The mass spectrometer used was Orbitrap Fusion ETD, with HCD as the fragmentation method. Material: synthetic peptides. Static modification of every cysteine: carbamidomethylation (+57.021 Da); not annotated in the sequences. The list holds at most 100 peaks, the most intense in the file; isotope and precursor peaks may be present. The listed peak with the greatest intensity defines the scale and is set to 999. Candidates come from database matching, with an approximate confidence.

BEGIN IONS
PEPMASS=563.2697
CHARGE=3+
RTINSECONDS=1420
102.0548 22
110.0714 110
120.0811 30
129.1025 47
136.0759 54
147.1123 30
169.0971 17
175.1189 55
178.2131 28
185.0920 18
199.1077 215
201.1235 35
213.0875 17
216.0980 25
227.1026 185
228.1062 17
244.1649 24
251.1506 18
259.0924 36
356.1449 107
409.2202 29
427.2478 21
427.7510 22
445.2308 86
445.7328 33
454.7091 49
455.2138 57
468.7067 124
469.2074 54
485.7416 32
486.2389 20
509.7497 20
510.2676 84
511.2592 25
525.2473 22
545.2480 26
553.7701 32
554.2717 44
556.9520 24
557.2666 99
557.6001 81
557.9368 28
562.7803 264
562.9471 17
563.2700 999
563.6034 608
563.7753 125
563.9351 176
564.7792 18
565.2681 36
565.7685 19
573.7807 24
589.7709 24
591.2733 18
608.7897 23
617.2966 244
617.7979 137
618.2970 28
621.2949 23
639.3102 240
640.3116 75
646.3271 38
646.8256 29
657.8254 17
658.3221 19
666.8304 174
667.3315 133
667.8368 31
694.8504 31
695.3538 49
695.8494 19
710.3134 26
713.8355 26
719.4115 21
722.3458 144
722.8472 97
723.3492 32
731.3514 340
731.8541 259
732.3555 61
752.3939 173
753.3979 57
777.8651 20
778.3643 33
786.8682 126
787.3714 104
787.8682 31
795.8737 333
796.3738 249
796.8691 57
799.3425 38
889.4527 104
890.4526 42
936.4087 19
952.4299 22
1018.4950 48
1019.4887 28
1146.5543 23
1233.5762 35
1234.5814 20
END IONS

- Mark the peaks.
  * 175.1189 = y1
* 409.2202 = y3
* 510.2676 = y4
* 639.3102 = y5
* 752.3939 = y6
* 889.4527 = y7
* 445.2308 = y7++
* 1018.4950 = y8
* 509.7497 = y8++
* 1146.5543 = y9
* 573.7807 = y9++
* 1233.5762 = y10
* 617.2966 = y10++
* 666.8304 = y11++
* 731.3514 = y12++
* 795.8737 = y13++
* 227.1026 = b2
* 356.1449 = b3
* 455.2138 = b4
* 799.3425 = b7
* 936.4087 = b8
* 468.7067 = b8++
* 525.2473 = b9++
* 589.7709 = b10++
* 621.2949 = y5-H2O
* 565.2681 = y9-NH3++
* 608.7897 = y10-NH3++
* 657.8254 = y11-H2O++
* 658.3221 = y11-NH3++
* 722.3458 = y12-H2O++
* 786.8682 = y13-H2O++
* 199.1077 = a2
* 557.2666 = precursor-H2O+++
* 563.2700 = precursor+++
* 216.0980 = internal SQ
* 251.1506 = internal HI
* 259.0924 = internal EE
* 102.0548 = immonium E
* 110.0714 = immonium H
* 136.0759 = immonium Y
* 228.1062 = b2 13C
* 445.7328 = y7++ 13C
* 469.2074 = b8++ 13C
* 557.6001 = precursor-H2O+++ 13C
* 557.9368 = precursor-H2O+++ 13C2
* 563.6034 = precursor+++ 13C
* 563.9351 = precursor+++ 13C2
* 565.7685 = y9-NH3++ 13C
* 617.7979 = y10++ 13C
* 618.2970 = y10++ 13C2
* 640.3116 = y5 13C
* 667.3315 = y11++ 13C
* 667.8368 = y11++ 13C2
* 722.8472 = y12-H2O++ 13C
* 723.3492 = y12-H2O++ 13C2
* 731.8541 = y12++ 13C
* 732.3555 = y12++ 13C2
* 753.3979 = y6 13C
* 787.3714 = y13-H2O++ 13C
* 787.8682 = y13-H2O++ 13C2
* 796.3738 = y13++ 13C
* 796.8691 = y13++ 13C2
* 890.4526 = y7 13C
* 1019.4887 = y8 13C
* 1234.5814 = y10 13C

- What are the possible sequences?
  PEEVSQEHIETAYR - high

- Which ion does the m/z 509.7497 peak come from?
  That's y8++ at m/z 509.7497, in other words the last 8 residues (EHIETAYR), charge 2+.

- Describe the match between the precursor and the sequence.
  The m/z calculates to 563.2689, so the error is +1.4 ppm.

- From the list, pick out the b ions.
  b2, b3, b4, b7, b8, b9 and b10.

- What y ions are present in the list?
  y1, y3, y4, y5, y6, y7, y8, y9, y10, y11, y12 and y13.